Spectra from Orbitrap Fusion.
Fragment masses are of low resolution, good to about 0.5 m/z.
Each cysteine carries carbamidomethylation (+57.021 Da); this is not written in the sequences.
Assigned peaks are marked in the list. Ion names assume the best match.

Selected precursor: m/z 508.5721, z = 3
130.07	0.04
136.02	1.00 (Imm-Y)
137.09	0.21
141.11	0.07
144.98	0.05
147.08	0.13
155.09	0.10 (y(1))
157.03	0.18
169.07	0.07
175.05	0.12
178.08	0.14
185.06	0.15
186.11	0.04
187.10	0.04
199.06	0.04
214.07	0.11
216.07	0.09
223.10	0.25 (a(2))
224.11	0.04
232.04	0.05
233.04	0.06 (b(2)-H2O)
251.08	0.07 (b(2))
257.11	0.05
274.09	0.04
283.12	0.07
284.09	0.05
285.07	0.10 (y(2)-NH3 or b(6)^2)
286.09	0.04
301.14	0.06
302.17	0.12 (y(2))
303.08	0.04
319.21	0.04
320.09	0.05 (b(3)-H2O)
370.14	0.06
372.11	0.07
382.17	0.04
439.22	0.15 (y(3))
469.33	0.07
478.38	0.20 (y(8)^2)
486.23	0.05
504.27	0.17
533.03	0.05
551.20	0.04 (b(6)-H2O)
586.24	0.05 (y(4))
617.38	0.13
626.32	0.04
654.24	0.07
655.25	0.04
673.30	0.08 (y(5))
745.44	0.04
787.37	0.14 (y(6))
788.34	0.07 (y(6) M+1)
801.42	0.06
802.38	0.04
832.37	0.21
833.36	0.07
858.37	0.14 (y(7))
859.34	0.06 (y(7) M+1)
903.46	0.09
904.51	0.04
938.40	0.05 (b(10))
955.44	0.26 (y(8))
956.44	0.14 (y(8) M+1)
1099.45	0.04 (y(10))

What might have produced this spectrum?
  YSSSGSPANSFHFK[+8.0142] [0.99]

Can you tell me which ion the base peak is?
That's Imm-Y at m/z 136.02, in other words the immonium ion of tyrosine.